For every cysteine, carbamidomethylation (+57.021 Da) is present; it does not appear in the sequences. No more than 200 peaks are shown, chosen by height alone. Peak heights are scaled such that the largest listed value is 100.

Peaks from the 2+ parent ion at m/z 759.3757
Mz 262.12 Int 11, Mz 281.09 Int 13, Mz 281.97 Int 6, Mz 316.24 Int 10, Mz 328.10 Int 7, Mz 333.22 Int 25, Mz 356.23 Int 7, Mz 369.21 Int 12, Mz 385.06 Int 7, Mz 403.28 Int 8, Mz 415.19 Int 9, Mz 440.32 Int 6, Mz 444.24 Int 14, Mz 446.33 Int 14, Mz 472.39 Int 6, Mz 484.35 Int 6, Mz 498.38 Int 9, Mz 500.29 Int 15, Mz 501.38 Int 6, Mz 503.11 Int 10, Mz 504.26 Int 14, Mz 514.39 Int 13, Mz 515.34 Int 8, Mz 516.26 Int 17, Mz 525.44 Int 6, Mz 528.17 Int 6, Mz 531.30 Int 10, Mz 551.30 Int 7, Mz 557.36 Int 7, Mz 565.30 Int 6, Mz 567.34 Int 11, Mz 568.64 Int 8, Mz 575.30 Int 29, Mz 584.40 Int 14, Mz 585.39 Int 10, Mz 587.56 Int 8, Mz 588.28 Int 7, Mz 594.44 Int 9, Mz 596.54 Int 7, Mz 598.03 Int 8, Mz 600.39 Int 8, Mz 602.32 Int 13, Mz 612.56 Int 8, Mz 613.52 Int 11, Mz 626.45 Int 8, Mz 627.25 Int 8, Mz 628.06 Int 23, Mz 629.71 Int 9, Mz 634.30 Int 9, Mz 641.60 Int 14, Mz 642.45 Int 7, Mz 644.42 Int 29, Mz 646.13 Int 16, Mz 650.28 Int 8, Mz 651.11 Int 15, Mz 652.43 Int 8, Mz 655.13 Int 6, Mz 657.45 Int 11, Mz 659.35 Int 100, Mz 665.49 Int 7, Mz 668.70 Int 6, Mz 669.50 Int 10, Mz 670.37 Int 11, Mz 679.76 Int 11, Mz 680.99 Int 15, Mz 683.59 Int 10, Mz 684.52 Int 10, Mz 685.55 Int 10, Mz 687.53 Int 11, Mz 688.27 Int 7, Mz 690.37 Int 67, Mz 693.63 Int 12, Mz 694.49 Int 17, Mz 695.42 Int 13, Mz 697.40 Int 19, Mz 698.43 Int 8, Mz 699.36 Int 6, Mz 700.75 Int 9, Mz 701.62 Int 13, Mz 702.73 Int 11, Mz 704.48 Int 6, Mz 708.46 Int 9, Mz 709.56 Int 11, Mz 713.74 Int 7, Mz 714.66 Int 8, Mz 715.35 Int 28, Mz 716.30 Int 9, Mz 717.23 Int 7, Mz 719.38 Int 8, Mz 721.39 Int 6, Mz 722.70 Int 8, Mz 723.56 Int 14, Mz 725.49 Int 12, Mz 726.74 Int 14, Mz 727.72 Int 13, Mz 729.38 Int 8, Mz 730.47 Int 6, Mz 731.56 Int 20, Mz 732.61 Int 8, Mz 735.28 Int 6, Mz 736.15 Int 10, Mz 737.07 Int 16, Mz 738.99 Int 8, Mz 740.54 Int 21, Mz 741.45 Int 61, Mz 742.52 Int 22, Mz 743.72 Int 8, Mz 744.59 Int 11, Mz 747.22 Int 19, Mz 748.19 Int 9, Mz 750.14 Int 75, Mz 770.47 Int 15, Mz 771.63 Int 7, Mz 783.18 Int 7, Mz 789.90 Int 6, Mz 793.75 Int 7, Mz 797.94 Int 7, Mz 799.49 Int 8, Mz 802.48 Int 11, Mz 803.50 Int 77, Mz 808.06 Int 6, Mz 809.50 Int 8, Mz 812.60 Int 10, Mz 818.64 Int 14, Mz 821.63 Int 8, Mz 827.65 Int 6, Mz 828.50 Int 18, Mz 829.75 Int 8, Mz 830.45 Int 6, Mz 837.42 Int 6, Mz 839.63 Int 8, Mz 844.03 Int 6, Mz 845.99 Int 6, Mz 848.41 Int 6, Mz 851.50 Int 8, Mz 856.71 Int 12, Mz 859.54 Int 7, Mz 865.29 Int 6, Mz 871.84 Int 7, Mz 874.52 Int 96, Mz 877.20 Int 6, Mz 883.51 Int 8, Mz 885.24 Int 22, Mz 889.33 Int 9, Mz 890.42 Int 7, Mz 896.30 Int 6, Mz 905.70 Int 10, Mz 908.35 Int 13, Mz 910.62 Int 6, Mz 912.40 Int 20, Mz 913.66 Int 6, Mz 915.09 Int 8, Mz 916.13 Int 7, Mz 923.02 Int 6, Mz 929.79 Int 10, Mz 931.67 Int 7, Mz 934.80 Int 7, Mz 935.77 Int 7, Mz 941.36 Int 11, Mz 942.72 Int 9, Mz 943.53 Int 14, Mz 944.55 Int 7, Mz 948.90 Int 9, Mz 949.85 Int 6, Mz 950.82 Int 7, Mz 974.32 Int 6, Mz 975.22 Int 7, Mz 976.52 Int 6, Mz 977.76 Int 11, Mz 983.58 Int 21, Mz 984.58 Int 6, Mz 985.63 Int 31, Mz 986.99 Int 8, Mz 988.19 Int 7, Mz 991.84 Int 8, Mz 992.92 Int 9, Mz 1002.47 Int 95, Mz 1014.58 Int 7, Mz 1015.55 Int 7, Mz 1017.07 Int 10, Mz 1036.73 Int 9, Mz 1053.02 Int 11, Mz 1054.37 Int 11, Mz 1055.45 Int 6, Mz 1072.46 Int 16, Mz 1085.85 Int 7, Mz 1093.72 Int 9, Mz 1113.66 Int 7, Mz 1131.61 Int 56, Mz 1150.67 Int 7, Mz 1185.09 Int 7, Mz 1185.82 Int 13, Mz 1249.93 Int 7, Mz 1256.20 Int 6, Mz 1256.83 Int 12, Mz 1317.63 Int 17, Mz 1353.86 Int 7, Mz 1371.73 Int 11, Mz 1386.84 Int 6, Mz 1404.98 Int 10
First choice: ISWEQALDEIADK
Probability: 0.99
Other candidates: none
Modifications: none | Mass error: -2.7 ppm | Share of listed intensity explained: 33% | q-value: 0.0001 | Source protein: Probable oxidoreductase YyaE (yyaE, P37519) | Location: 75-87 | Organism: Bacillus subtilis | Order not shown by the fragments: I1-S2
Peak assignments: 262.12 = y(2), 333.22 = y(3), 446.33 = y(4), 575.30 = y(5), 690.37 = y(6), 803.50 = y(7), 874.52 = y(8), 1002.47 = y(9), 1131.61 = y(10), 1317.63 = y(11), 659.35 = y(11)++, 516.26 = b(4), 644.42 = b(5), 715.35 = b(6), 828.50 = b(7), 943.53 = b(8), 1072.46 = b(9), 1371.73 = b(12), 1113.66 = y(10)-H2O, 369.21 = b(3)-H2O, 627.25 = b(5)-NH3, 697.40 = b(6)-H2O, 750.14 = p-H2O++, 716.30 = b(6) M+1, 944.55 = b(8) M+1

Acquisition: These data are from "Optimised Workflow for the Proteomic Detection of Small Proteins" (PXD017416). organism=Bacillus subtilis subsp. subtilis str. 168. The sample: strain: 168 trp+; material: cells; extract: trypsin digest; method: LTQ Orbitrap Elite, CID. Enzyme: trypsin. Which fragmentation method? CID. Fragments were measured at unit resolution, so match them within 0.5 m/z.